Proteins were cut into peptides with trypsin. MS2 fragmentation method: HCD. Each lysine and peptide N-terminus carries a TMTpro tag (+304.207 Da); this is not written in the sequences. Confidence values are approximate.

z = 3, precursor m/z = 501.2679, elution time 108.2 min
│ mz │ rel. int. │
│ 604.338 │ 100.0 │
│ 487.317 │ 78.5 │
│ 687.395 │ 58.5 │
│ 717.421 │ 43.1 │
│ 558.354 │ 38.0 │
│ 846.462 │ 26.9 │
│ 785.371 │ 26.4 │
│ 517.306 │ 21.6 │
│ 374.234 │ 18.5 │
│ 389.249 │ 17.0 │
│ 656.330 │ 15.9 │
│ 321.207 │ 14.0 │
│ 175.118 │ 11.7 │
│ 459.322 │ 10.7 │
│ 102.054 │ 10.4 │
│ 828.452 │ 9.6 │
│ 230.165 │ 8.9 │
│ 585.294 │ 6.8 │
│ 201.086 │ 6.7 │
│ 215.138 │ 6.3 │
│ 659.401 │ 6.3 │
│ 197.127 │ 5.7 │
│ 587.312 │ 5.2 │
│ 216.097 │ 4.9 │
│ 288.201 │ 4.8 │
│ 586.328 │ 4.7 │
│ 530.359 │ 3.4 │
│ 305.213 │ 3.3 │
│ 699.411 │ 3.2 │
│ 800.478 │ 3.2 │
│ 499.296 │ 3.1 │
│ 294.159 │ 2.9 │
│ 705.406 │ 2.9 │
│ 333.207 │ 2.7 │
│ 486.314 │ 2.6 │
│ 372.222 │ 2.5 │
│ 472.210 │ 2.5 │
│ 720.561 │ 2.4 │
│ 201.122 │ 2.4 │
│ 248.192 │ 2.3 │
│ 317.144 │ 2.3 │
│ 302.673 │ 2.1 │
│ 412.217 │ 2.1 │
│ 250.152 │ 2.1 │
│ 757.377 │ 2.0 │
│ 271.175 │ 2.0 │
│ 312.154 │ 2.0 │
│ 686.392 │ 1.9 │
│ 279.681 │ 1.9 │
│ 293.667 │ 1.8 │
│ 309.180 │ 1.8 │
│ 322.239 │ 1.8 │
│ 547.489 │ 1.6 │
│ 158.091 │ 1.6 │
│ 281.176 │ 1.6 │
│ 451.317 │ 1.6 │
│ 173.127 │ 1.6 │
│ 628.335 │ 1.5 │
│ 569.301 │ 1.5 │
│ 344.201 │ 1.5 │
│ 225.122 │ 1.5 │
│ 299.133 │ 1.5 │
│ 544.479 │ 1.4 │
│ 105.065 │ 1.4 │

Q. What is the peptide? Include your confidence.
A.
#1 S[+79.9663]IAEISQTLR, high

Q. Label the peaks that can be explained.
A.
102.054 → E immonium
158.091 → y1-NH3
173.127 → internal IS-CO
175.118 → y1
197.127 → internal TL-H2O
201.086 → internal AE
201.122 → internal IS
215.138 → internal TL
216.097 → internal SQ
250.152 → y4-H2O++
271.175 → y2-NH3
288.201 → y2
293.667 → y5-H2O++
294.159 → y5-NH3++
299.133 → internal SQT-H2O
302.673 → y5++
305.213 → whole tag
317.144 → internal SQT
344.201 → y9+++
372.222 → y3-NH3
389.249 → y3
472.210 → b1
487.317 → b2-H3PO4
499.296 → y4-H2O
517.306 → y4
558.354 → b3-H3PO4
585.294 → b2
586.328 → y5-H2O
587.312 → y5-NH3
604.338 → y5
628.335 → a3
656.330 → b3
687.395 → b4-H3PO4
699.411 → y6-H2O
717.421 → y6
757.377 → a4
785.371 → b4
800.478 → b5-H3PO4
828.452 → y7-H2O
846.462 → y7